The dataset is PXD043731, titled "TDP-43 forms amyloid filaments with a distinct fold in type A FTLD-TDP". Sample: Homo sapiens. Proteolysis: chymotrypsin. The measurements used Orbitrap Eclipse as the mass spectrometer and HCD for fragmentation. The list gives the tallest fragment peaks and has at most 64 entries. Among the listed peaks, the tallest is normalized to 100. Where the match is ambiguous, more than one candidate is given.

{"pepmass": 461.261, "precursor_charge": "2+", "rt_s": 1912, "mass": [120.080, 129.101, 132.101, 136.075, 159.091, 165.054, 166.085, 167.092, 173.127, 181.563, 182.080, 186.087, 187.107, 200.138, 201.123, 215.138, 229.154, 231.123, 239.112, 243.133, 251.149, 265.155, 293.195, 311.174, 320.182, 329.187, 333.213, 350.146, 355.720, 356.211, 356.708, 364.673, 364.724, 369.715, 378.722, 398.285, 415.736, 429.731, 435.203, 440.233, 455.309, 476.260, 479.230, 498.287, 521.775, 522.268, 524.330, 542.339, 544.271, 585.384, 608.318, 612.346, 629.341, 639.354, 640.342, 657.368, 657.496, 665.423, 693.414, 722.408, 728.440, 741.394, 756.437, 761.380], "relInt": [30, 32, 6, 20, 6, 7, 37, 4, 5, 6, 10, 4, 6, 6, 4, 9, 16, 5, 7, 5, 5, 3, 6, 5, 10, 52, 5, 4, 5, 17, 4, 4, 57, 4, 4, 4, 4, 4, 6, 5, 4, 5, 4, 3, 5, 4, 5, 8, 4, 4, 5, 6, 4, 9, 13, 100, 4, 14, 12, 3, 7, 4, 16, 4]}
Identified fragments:
m/z 120.080: imm F
m/z 166.085: y1
m/z 265.155: y2
m/z 320.182: b6-H2O++
m/z 329.187: b6++
m/z 369.715: b7-H2O++
m/z 378.722: b7++
m/z 398.285: b3
m/z 455.309: b4
m/z 524.330: b5-H2O
m/z 542.339: b5
m/z 639.354: b6-H2O
m/z 640.342: b6-NH3
m/z 657.368: b6
m/z 728.440: a7
m/z 756.437: b7
Proposed sequence: RKLGSDVF
ID confidence: 95%
Mods: none
Formula: C41H68N12O12
Calculated mass: 920.5080 Da
Matched intensity: 45%
Bonds covered: 5 of 7
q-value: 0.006
Precursor neutral mass: 920.507 Da